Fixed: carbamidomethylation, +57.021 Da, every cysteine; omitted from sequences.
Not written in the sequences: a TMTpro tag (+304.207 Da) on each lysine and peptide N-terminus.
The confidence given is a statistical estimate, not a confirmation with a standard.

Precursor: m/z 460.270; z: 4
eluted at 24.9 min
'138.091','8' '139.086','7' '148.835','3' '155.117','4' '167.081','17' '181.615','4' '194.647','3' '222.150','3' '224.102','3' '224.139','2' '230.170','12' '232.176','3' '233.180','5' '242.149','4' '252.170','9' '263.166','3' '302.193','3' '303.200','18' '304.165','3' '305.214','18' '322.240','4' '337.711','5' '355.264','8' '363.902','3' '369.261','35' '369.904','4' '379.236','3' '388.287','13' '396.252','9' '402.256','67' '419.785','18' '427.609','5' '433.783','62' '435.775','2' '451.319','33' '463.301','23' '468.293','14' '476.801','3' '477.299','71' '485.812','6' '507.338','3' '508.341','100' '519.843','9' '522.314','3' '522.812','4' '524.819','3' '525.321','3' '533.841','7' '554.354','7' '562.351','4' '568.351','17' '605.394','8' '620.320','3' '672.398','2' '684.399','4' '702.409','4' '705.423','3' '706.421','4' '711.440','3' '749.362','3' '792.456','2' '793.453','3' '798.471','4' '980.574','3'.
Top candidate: KESLS(+79.97)PGK
Posterior probability: 0.99
Alternatives: nothing close
Modifications: phosphorylation on S5
Order taken from the database: none
Matched peaks: 451.32 y1, 508.34 y2, 605.39 y3, 303.20 y3²⁺, 369.26 b1²⁺, 433.78 b2²⁺, 477.30 b3²⁺, 533.84 b4²⁺, 337.71 y4-H3PO4²⁺, 468.29 b3-H2O²⁺, 568.35 b5-H3PO4²⁺, 435.78 parent-H3PO4⁴⁺, 305.21 cleaved tag

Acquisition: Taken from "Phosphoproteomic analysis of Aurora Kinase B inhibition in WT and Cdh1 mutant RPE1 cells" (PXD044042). Organism of origin: Homo sapiens. Sample details: strain: RPE1; material: cells; tmt mix: wild type and Cdh1 mutant, barasertib and untreated. Protease used: trypsin. Which instrument and fragmentation? Orbitrap Eclipse and HCD.